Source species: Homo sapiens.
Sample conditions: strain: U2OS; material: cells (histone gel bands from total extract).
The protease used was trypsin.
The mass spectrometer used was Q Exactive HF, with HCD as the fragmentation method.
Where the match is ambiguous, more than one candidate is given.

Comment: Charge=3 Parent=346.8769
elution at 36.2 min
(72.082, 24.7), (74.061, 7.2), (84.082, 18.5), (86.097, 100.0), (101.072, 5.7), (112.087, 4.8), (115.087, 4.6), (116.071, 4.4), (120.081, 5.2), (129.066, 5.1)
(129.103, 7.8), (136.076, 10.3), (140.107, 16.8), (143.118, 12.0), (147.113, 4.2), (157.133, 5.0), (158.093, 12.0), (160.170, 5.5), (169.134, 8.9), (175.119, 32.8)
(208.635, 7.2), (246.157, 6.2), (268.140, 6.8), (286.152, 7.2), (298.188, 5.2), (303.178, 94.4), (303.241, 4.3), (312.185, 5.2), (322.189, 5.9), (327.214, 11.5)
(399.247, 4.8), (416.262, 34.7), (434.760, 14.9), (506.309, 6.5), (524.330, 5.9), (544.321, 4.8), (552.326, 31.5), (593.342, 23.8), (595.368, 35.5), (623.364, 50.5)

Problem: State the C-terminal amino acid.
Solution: That is arginine (R).

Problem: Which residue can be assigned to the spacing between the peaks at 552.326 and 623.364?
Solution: The observed gap, 71.038, agrees with the residue mass of alanine (A), 71.037.

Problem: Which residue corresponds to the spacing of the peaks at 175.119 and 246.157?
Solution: A residue mass of 71.037, that of alanine (A), matches the observed gap of 71.038.

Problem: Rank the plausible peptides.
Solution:
1. GIRPAGALGAR, 99%

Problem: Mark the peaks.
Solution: immonium L/I = 86.097, y3 = 303.178, b7 = 623.364, a7 = 595.368, y4 = 416.262, y1 = 175.119, b6 = 552.326, y9 2+ = 434.760, a2 = 143.118, y1-NH3 = 158.093, b3 = 327.214, y4 2+ = 208.635, y3-NH3 = 286.152, y2 = 246.157, a6 = 524.330, AG-CO internal = 101.072, b7 2+ = 312.185, AG internal = 129.066, immonium R-NH3 = 112.087, y6 = 544.321

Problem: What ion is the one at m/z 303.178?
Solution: Assignment for m/z 303.178: y3, i.e. the last 3 residues (GAR), charge 1+.

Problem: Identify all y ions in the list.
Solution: y1, y2, y3, y4, y6 and y9.

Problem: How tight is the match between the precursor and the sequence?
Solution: Taking 346.8771 as the calculated m/z, the error equals -0.5 ppm.

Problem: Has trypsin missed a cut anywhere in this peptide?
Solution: No missed cleavages.